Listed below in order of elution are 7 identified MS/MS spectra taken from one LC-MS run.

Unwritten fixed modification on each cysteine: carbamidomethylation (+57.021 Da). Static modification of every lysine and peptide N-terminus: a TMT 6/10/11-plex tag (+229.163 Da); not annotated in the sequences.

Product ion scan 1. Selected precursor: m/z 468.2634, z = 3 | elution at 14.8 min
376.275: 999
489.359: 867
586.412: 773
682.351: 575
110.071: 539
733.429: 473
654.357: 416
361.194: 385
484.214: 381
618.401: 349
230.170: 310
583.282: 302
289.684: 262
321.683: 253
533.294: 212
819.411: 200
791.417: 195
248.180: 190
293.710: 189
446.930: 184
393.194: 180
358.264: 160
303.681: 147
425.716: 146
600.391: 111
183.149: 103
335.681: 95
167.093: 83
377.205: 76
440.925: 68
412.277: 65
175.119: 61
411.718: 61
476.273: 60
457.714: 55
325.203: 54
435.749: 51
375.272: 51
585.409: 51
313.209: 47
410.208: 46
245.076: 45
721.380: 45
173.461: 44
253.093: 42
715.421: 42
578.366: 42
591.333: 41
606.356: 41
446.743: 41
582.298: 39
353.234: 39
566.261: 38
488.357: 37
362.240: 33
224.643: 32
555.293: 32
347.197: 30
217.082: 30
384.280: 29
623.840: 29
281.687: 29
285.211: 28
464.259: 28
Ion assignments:
m/z 376.275: y1
m/z 489.359: y2
m/z 110.071: imm. H
m/z 733.429: y4
m/z 618.401: y3
m/z 230.170: cleaved tag
m/z 533.294: b3
m/z 446.930: precursor-CH4SO+++
m/z 393.194: b5++
m/z 358.264: y1-H2O
m/z 600.391: y3-H2O
m/z 335.681: b4++
m/z 377.205: b1
m/z 412.277: b2-CH4SO
m/z 476.273: b2
m/z 457.714: b6++
m/z 435.749: y5++
m/z 721.380: b5-CH4SO
m/z 715.421: y4-H2O
m/z 606.356: b4-CH4SO
m/z 464.259: y6++
Suggested sequence: M[Oxidation]VGHDELK (confident)
Mods: oxidation on M1 | Elemental formula: C55[13C]8H105N13[15N]2O18S

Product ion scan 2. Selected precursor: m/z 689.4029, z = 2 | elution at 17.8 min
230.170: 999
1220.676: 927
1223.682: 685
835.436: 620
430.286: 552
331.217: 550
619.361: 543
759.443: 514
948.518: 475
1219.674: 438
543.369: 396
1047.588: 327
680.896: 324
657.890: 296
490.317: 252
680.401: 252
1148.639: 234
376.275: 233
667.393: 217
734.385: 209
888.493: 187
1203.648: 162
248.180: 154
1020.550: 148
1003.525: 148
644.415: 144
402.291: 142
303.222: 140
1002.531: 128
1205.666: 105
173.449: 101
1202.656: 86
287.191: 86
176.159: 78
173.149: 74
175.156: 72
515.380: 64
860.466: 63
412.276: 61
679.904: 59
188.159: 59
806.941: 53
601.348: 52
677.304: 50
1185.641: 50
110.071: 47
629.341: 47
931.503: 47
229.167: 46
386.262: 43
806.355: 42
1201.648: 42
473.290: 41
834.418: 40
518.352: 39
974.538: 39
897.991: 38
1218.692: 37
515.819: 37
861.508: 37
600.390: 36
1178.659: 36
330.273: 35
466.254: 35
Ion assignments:
m/z 230.170: cleaved tag
m/z 835.436: y5
m/z 430.286: b2
m/z 331.217: b1
m/z 619.361: y3
m/z 759.443: b5
m/z 948.518: y6
m/z 543.369: b3
m/z 1047.588: y7
m/z 490.317: y2
m/z 680.401: precursor-H2O++
m/z 376.275: y1
m/z 734.385: y4
m/z 888.493: b6
m/z 644.415: b4
m/z 402.291: a2
m/z 303.222: a1
m/z 1002.531: b7
m/z 515.380: a3
m/z 412.276: b2-H2O
m/z 601.348: y3-H2O
m/z 473.290: y2-NH3
m/z 974.538: a7
m/z 466.254: y6-NH3++
Suggested sequence: TVITDENK (confident)
Mods: only the fixed ones | Elemental formula: C54[13C]8H106N12[15N]2O20 | Protein: Uncharacterized protein At5g48480 (At5g48480, Q9LV66) | Protein's organism: Arabidopsis thaliana

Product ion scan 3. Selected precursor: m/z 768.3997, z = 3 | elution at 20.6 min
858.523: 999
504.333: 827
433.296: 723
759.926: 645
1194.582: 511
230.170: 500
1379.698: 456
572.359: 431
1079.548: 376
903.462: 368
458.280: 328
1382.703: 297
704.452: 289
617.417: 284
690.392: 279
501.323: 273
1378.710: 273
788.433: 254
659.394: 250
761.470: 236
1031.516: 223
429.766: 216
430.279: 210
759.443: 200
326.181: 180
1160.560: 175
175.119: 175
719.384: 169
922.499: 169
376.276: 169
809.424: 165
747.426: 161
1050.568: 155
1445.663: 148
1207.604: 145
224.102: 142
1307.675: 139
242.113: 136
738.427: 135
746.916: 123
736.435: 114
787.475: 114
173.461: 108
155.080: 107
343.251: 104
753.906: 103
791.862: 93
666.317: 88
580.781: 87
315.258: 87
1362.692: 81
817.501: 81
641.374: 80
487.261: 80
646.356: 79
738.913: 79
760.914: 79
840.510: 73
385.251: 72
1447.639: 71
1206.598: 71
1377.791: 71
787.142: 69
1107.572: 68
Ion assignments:
m/z 858.523: y7
m/z 504.333: y3
m/z 433.296: y2
m/z 230.170: cleaved tag
m/z 572.359: b4
m/z 903.462: b7
m/z 704.452: y5
m/z 617.417: y4
m/z 501.323: b3
m/z 788.433: b6
m/z 659.394: b5
m/z 761.470: y6
m/z 1031.516: b8
m/z 429.766: y7++
m/z 1160.560: b9
m/z 376.276: y1
m/z 1445.663: b12
m/z 224.102: internal PGS-H2O
m/z 242.113: internal PGS
m/z 155.080: internal PG
m/z 840.510: y7-H2O
Suggested sequence: SLAASEDQENGNPGSLAGK (confident)
Mods: only the fixed ones | Elemental formula: C90[13C]8H161N25[15N]2O36
Probable second peptide in the scan: IDSTYIQGSPAR (2+), giving y1 175.119, b2 458.280, y5 487.261, b4 646.356, b5 809.424, b7 1050.568, y10 1079.548

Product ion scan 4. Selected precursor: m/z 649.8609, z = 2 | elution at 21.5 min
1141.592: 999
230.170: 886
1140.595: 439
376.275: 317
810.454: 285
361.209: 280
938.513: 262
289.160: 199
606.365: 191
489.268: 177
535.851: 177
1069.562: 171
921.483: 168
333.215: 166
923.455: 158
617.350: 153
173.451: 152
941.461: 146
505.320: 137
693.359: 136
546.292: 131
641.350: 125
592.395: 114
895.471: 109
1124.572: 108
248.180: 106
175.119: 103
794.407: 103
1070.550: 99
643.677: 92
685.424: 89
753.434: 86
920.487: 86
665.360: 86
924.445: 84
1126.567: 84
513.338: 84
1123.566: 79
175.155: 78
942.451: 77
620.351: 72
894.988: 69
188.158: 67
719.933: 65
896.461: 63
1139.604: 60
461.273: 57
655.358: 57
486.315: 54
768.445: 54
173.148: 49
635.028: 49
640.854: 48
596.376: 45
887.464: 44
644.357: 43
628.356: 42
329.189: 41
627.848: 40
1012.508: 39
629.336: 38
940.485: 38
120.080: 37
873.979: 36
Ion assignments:
m/z 230.170: cleaved tag
m/z 376.275: y1
m/z 810.454: y5
m/z 361.209: b1
m/z 938.513: y6
m/z 606.365: y3
m/z 489.268: b2
m/z 921.483: y6-NH3
m/z 333.215: a1
m/z 923.455: b6
m/z 505.320: y2
m/z 693.359: b4
m/z 546.292: b3
m/z 641.350: precursor-NH3++
m/z 794.407: b5
m/z 753.434: y4
m/z 665.360: a4
m/z 461.273: a2
m/z 640.854: precursor-H2O++
m/z 120.080: imm. F
Suggested sequence: MQGFTEK (confident)
Mods: only the fixed ones | Elemental formula: C52[13C]8H97N11[15N]2O16S

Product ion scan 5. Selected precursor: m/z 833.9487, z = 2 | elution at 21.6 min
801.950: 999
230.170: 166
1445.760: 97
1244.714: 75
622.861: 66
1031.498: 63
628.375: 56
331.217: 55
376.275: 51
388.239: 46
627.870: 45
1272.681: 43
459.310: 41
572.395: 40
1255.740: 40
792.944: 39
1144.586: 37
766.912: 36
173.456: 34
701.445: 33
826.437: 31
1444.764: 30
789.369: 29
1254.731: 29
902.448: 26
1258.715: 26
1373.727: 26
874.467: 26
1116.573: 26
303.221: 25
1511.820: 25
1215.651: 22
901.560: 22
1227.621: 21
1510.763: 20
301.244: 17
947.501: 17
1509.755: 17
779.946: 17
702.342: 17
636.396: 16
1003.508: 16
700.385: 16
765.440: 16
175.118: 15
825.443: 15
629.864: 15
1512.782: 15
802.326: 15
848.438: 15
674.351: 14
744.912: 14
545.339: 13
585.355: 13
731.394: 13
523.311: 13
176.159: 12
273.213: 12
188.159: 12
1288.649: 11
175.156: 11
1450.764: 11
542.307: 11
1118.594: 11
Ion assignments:
m/z 801.950: precursor-CH4SO++
m/z 230.170: cleaved tag
m/z 1031.498: b8
m/z 331.217: b1
m/z 376.275: y1
m/z 388.239: b2
m/z 1272.681: y10-CH4SO
m/z 459.310: y2-CH4SO
m/z 572.395: y3-CH4SO
m/z 1144.586: b9
m/z 789.369: b6
m/z 902.448: b7
m/z 874.467: a7
m/z 303.221: a1
m/z 1215.651: y9-CH4SO
m/z 1227.621: b10-CH4SO
m/z 702.342: b5
m/z 636.396: y3
m/z 1003.508: a8
m/z 765.440: y4
m/z 825.443: precursor-NH3++
m/z 674.351: a5
m/z 523.311: y2
m/z 542.307: b4
Suggested sequence: TGPGCSIELM[Oxidation]K (probable)
Mods: oxidation on M10 | Elemental formula: C65[13C]8H125N15[15N]2O22S2

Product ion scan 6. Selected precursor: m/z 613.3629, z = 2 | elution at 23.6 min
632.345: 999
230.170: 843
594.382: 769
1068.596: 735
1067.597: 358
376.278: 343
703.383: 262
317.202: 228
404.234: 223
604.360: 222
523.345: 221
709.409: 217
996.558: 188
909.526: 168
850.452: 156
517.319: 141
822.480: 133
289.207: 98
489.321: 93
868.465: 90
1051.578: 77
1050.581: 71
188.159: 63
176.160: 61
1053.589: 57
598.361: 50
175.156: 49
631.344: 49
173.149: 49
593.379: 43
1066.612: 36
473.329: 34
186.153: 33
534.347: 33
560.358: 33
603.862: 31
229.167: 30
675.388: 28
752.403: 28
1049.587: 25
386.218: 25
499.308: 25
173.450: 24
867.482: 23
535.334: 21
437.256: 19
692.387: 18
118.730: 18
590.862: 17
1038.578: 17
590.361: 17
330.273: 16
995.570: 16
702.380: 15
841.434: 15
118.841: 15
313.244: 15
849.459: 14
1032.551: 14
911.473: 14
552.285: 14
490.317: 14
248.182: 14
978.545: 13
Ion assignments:
m/z 632.345: b4
m/z 230.170: cleaved tag
m/z 594.382: y3
m/z 376.278: y1
m/z 703.383: b5
m/z 317.202: b1
m/z 404.234: b2
m/z 604.360: precursor-H2O++
m/z 523.345: y2
m/z 709.409: y4
m/z 909.526: y6
m/z 850.452: b6
m/z 517.319: b3
m/z 289.207: a1
m/z 489.321: a3
m/z 675.388: a5
m/z 499.308: b3-H2O
m/z 692.387: y4-NH3
Suggested sequence: SSLDAFK (confident)
Mods: only the fixed ones | Elemental formula: C50[13C]8H94N10[15N]2O16 | Protein: ADP,ATP carrier protein 1, mitochondrial (AAC1, P31167) | Protein's organism: Arabidopsis thaliana

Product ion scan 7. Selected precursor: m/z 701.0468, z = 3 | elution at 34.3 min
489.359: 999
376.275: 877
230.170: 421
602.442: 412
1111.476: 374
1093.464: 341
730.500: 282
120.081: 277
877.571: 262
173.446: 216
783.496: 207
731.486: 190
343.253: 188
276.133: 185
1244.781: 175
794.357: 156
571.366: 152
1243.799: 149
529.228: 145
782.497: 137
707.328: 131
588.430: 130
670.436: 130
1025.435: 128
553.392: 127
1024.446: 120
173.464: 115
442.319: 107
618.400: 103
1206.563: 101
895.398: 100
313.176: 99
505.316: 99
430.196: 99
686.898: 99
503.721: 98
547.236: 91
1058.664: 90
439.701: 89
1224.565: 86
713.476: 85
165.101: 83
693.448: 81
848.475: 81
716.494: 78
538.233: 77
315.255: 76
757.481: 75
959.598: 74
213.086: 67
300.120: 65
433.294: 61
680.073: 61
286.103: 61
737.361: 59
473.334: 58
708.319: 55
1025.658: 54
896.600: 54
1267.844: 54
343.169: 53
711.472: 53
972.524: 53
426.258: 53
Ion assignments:
m/z 489.359: y2
m/z 376.275: y1
m/z 230.170: cleaved tag
m/z 602.442: y3
m/z 1111.476: b8
m/z 1093.464: b8-H2O
m/z 730.500: y4
m/z 120.081: imm. F
m/z 877.571: y5
m/z 276.133: internal FQ
m/z 794.357: b5
m/z 707.328: b4
m/z 1024.446: b7
m/z 1206.563: b9-H2O
m/z 895.398: b6
m/z 1224.565: b9
m/z 713.476: y4-NH3
Suggested sequence: ETSCSTESIFQLLK (confident)
Mods: only the fixed ones | Elemental formula: C86[13C]8H155N19[15N]2O30S

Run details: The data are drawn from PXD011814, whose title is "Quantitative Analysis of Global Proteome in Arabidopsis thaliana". Sample species: Arabidopsis thaliana. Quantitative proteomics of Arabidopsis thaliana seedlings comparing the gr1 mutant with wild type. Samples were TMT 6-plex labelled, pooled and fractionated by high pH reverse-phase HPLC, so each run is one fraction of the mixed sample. Sample details: material: seedling. The digesting enzyme was trypsin. Precursors were fragmented using HCD; instrument: Q Exactive.